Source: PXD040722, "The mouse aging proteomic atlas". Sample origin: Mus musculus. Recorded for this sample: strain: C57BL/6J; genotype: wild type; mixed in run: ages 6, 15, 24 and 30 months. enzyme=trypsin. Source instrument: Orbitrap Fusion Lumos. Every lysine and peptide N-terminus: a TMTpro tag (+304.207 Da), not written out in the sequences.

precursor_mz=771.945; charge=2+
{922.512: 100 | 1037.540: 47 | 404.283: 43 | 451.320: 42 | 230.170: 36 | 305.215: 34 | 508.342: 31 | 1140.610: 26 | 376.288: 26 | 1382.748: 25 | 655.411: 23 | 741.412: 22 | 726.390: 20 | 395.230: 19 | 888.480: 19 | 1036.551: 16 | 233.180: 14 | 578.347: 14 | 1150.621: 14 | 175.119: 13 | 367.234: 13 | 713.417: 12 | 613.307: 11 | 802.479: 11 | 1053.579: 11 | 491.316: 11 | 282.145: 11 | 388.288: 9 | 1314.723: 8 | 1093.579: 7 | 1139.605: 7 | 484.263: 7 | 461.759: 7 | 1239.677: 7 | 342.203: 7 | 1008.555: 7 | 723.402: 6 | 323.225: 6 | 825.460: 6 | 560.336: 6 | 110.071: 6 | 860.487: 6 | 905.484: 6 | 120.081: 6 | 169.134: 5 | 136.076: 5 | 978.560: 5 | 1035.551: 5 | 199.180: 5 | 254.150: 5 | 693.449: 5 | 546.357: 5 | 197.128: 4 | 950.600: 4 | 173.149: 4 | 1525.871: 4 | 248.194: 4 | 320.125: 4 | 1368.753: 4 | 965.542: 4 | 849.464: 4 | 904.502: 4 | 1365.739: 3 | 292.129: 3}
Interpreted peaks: y1 at 451.320 | y2 at 508.342 | y3 at 655.411 | y4 at 802.479 | y5 at 965.542 | y7 at 1139.605 | b1 at 404.283 | b2 at 491.316 | b3 at 578.347 | b4 at 741.412 | b5 at 888.480 | b6 at 1035.551 | b3-H2O at 560.336 | b4-H2O at 723.402 | a1 at 376.288 | a4 at 713.417 | a5 at 860.487 | Imm-F at 120.081 | Imm-Y at 136.076 | cleaved tag at 305.215
Match: VSSYFFGK
ID confidence: 99%
Modified residues: only the fixed ones
Calculated monoisotopic mass: 1541.8739 Da
Share of listed intensity explained: 39%
Bonds covered: 7 of 7
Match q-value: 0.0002
Measured neutral mass: 1541.875 Da
Order taken from the database: none